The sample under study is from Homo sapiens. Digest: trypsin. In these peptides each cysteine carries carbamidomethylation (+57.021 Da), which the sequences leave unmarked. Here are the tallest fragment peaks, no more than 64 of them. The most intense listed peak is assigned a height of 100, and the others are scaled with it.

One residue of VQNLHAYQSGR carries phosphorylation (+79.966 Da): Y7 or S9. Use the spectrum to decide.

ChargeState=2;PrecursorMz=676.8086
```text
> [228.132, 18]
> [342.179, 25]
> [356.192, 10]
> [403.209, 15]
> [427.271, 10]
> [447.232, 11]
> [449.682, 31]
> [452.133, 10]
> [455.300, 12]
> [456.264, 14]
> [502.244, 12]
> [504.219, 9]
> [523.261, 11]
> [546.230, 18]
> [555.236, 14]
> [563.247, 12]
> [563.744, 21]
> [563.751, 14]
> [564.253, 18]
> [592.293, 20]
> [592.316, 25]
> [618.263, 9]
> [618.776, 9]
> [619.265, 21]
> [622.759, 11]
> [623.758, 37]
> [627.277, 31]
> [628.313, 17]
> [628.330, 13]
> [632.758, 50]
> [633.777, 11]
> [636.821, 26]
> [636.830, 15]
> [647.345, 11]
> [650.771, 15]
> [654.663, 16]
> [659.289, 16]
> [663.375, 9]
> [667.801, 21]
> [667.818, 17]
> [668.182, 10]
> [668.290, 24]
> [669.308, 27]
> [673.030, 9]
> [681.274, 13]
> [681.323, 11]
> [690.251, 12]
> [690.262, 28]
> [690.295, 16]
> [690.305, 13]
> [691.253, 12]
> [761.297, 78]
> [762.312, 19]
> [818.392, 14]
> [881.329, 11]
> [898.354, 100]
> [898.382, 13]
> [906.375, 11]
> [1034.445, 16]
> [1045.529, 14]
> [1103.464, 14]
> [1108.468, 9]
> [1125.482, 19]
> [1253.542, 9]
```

It is on Y7, making the peptide VQNLHAY[Phospho]QSGR. Take y4+ at 447.232, b7+ at 906.375 and b8+ at 1034.445: this evidence fits Y7 and not S9.

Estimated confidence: secure
Fragment matches: 447.232 y4+ | 690.262 y5+ | 761.297 y6+ | 898.354 y7+ | 449.682 y7++ | 1125.482 y9+ | 563.247 y9++ | 1253.542 y10+ | 627.277 y10++ | 228.132 b2+ | 342.179 b3+ | 592.316 b5+ | 906.375 b7+ | 1034.445 b8+ | 881.329 y7-NH3+ | 1108.468 y9-NH3+ | 618.263 y10-H2O++ | 1103.464 b9-H2O+ | 667.801 precursor-H2O++ | 668.290 precursor-NH3++ | 356.192 internal-QNL | 452.133 internal-HAY[Phospho] | 563.751 y9++ M+1 | 564.253 y9++ M+2